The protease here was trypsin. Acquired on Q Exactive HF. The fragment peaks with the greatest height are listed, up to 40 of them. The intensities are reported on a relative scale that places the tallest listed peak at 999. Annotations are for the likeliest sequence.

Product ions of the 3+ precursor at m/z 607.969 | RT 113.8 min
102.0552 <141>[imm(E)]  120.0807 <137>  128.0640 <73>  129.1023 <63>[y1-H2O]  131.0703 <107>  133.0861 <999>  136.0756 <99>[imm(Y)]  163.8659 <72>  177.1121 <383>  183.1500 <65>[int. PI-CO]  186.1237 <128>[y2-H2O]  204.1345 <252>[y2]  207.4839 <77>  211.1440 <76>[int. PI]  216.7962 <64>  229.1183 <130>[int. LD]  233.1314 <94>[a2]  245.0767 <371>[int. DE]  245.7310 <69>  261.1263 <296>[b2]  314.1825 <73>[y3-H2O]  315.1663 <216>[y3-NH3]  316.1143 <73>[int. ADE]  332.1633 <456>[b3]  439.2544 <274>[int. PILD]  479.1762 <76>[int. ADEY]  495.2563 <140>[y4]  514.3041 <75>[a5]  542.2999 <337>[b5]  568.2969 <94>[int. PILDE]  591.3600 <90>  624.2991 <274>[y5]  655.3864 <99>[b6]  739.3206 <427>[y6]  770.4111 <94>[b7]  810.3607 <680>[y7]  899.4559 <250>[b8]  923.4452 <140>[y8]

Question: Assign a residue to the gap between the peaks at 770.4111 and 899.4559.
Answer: Gap of 129.0448 observed, consistent with residue mass 129.0426 for glutamate (E).

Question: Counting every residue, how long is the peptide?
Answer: Length: 16 residues.

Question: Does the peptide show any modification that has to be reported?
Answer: Yes. Reportable: oxidation on M1.

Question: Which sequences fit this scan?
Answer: M[+15.9949]IAPILDEIADEYQGK - very high, 99%

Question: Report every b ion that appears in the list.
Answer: b2, b3, b5, b6, b7 and b8.